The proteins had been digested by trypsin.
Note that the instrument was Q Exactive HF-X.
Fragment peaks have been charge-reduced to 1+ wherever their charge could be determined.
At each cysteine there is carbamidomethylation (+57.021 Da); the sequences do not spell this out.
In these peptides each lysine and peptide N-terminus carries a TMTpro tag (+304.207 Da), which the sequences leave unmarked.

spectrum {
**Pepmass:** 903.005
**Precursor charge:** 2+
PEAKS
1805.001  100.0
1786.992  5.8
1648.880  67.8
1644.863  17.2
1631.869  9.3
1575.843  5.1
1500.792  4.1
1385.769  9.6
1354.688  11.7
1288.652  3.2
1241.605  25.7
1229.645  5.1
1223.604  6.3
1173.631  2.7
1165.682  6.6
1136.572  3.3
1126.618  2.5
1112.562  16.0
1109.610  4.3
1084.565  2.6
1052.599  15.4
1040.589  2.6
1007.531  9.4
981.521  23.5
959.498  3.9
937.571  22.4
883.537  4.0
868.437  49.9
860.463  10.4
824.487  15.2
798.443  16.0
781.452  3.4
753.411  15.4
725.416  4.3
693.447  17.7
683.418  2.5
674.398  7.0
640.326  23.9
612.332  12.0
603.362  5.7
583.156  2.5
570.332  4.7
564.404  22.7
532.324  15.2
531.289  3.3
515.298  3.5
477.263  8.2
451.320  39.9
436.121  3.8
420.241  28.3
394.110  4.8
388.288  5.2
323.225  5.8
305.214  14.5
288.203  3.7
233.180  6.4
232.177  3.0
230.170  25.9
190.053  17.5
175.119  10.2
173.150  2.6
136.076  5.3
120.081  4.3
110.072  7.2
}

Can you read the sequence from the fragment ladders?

Given a precursor m/z of 903.005 and a charge of 2+, the neutral mass equals 1803.995 Da.

y series, C-terminal end first, starting from the mass of water plus a proton (19.018):
y1 451.320: +432.302 = K(+304.21)
y2 564.404: +113.084 = L/I
y3 693.447: +129.043 = E
y4 824.487: +131.040 = M
y5 937.571: +113.084 = L/I
y6 1052.599: +115.028 = D
y7 1165.682: +113.083 = L/I
y9 1385.769: +220.087 = a gap that fits G + Y (order open)
Mass difference, last y ion to MH+: 419.23 = D with the terminal +304.21

Series: b; read from: N-terminus; start: a proton (1.007):
b1 420.241: +419.234 = D with the terminal +304.21
b2 477.263: +57.022 = G
b3 640.326: +163.063 = Y
b4 753.411: +113.085 = L/I
b5 868.437: +115.026 = D
b6 981.521: +113.084 = L/I
b7 1112.562: +131.041 = M
b8 1241.605: +129.043 = E
b9 1354.688: +113.083 = L/I
Difference between MH+ less water and the last b ion: 432.30 = K(+304.21)

With a calculated mass of 1803.994 Da, DGYIDLMELK is the matched peptide. Caveat: nothing in these steps tells L from I.

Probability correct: 0.99
What each peak is: Y immonium (136.08); intact tag (305.21); b1 (420.24); y1 (451.32); b2 (477.26); y2 (564.40); a3 (612.33); b3 (640.33); y3 (693.45); a4 (725.42); b4 (753.41); y4 (824.49); b5 (868.44); y5 (937.57); b6 (981.52); y6 (1052.60); a7 (1084.57); b7 (1112.56); y7 (1165.68); b8-18 (1223.60); b8 (1241.61); b9 (1354.69); y9 (1385.77); parent (1805.00)